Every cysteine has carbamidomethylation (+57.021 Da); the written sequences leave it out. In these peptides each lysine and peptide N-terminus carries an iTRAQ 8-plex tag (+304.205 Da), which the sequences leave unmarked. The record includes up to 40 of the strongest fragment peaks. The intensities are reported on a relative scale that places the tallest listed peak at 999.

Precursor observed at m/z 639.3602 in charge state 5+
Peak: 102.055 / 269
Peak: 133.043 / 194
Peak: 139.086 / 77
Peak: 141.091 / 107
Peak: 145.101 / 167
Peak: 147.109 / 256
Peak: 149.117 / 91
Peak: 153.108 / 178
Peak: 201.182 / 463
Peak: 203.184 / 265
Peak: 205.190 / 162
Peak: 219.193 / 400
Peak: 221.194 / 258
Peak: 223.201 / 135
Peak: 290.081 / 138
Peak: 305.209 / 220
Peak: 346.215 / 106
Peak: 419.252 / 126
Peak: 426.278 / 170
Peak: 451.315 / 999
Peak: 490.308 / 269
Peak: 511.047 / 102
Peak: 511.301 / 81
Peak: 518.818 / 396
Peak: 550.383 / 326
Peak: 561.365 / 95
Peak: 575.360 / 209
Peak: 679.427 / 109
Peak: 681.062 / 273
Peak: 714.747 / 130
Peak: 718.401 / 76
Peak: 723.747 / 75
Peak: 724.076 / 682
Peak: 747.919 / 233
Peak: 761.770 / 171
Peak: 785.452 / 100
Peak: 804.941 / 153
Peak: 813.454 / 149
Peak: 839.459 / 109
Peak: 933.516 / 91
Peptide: NKQGLETDNKELACEVK (confident, 99%)
PTMs: only the fixed ones
Molecular formula: C109[13C]28H234N36[15N]4O43S
Monoisotopic mass: 3191.7895 Da
Precursor error: -7.8 ppm
Explained intensity: 61%
Bond coverage: 14 of 16
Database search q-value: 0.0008
Measured neutral mass: 3191.765 Da
What each peak is:
102.06: imm E
133.04: imm C(cam)
290.08: int CE
305.21: cleaved tag
419.25: b1
426.28: b2++
451.32: y1
490.31: b3++
518.82: b4++
550.38: y2
561.37: int KQ
575.36: b5++
679.43: y3
681.06: b10+++
724.08: b11+++
747.92: b8++
761.77: b12+++
785.45: b13+++
804.94: b9++
839.46: y4

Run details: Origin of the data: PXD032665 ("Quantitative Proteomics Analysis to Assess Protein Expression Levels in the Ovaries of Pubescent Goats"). The sample derives from Capra hircus. Experimental condition: strain: Anhui white goat; material: ovary; itraq mix: prepubertal and pubertal ovaries. The peptides result from digestion with trypsin. Acquisition was done on Q Exactive HF.